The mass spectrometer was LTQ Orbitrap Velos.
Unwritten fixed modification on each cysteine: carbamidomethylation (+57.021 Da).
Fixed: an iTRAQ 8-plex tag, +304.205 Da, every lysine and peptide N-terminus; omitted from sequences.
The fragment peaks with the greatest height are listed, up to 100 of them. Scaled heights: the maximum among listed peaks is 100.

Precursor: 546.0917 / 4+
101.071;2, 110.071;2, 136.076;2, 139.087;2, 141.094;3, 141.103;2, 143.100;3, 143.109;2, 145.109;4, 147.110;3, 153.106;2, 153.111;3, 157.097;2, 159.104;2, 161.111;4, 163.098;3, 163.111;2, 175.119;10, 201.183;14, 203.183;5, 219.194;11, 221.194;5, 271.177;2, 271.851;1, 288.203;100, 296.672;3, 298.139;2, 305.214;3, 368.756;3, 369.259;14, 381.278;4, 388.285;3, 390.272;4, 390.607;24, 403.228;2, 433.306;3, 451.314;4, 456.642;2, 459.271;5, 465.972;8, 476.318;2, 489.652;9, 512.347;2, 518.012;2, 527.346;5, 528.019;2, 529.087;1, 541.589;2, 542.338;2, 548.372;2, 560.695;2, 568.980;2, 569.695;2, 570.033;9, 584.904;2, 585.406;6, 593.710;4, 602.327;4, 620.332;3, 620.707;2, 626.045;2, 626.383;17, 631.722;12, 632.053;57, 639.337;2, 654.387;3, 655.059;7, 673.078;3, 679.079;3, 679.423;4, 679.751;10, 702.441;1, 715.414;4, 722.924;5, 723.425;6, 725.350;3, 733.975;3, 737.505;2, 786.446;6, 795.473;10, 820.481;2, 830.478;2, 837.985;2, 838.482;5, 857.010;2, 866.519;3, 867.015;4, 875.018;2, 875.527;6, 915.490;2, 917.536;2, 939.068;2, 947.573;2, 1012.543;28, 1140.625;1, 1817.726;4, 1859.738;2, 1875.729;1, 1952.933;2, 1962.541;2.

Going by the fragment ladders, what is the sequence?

With m/z 546.0917 and charge 4+, the precursor has a neutral mass of 2180.338 Da.

Stepping through the y ions from the C-terminus, beginning from water plus a proton (19.018):
y1 175.119: +156.101 = R
y2 288.203: +113.084 = L/I
y3 403.228: +115.025 = D
y5 602.327: +199.099 = a gap that could be A + Q
y6 715.414: +113.087 = L/I
y7 786.446: +71.032 = A
y8 915.490: +129.044 = E
y9 1012.543: +97.053 = P
Difference between MH+ and the last y ion: 1168.80 = a mass that would fit K(+304.21) + K(+304.21), after taking off the terminal +304.21

Putting the steps together: [1168.80]PEAL[199.099]DLR. This is not a full sequence. L stands for leucine or isoleucine, which have the same mass.

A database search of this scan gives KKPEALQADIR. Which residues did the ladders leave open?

1168.80 Da is [+304.2054]-K[+304.2054]K[+304.2054], whose residues add up to 1168.806.
199.099 Da is QA, whose residues add up to 199.096.
The whole peptide comes to 2180.341 Da, against 2180.338 measured.

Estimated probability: 99%
Peak annotations: y2 = 288.203; b9+++ = 632.053; y9 = 1012.543; b2+++ = 390.607; b1++ = 369.259; y1 = 175.119; b7+++ = 570.033; b5+++ = 489.652; b4+++ = 465.972; y7 = 786.446; b2++ = 585.406; y10++ 13C = 723.425; b6+++ = 527.346; y10++ = 722.924; y5 = 602.327; y6 = 715.414; b8+++ = 593.710; tag ion = 305.214; b5++ = 733.975; p-H2O++++ = 541.589; imm. Q = 101.071; y2-NH3 = 271.177; b1 = 737.505; b9-NH3++ = 939.068; internal PEA = 298.139; y8 = 915.490; b9++ = 947.573; y3 = 403.228